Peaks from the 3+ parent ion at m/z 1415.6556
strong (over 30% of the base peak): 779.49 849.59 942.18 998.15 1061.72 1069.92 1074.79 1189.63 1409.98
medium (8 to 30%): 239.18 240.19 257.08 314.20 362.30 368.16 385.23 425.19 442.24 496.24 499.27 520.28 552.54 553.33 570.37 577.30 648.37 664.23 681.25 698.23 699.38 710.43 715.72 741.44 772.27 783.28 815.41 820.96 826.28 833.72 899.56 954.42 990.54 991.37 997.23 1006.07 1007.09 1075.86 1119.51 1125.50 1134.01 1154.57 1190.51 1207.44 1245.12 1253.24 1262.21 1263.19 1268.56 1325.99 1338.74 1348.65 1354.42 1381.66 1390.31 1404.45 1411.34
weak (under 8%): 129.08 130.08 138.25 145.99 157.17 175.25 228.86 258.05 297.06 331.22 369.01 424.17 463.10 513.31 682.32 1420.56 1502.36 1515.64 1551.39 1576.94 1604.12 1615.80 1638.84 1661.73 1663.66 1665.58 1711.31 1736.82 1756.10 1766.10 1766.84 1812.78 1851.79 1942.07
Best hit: GQQQQQQQQQQQQQQQQQQGQGPLSHTYYMAGGTSQK
Reliability: firm, 99%
Modifications: none | Calculated mass: 4243.9438 Da | Error: +0.3 ppm | Share of listed intensity explained: 47% | Bonds covered: 23 of 36 | Protein: Angiomotin-like protein 1 (Amotl1, Q9D4H4) | Location: 203-239 | Protein's organism: Mus musculus | Observed mass: 4243.945 Da | Order not fixed by the main ion series: G1-Q3, G20-Q21, P23-Y29, Q36-K37
Ion assignments: y1-H2O at 129.08, y2^2 at 138.25, b3-NH3 at 297.06, b3 at 314.20, y3 at 362.30, b4-H2O at 424.17, b4-NH3 at 425.19, b4 at 442.24, y4 at 463.10, y5 at 520.28, b5-NH3 or y10^2 at 553.33, b5 at 570.37, y6 at 577.30, y7 at 648.37, b6-NH3 at 681.25, b6 at 698.23, b6+i at 699.38, y8 at 779.49, y15^2 at 820.96, b7 at 826.28, y16^2 at 849.59, y18^2 at 942.18, b8 at 954.42, y19-H2O^2 at 997.23, y19^2 at 1006.07, y20^2 at 1069.92, y21^2 at 1134.01, y23-H2O^2 at 1253.24, y23^2 at 1262.21, y24^2 at 1325.99, b11 at 1338.74, y25^2 at 1390.31, precursor-H2O^3 at 1409.98

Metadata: Material from Mus musculus was analysed. Proteolysis: trypsin. The measurements used Orbitrap Fusion as the mass spectrometer and HCD for fragmentation. MS2 resolution: low (0.5 m/z tolerance).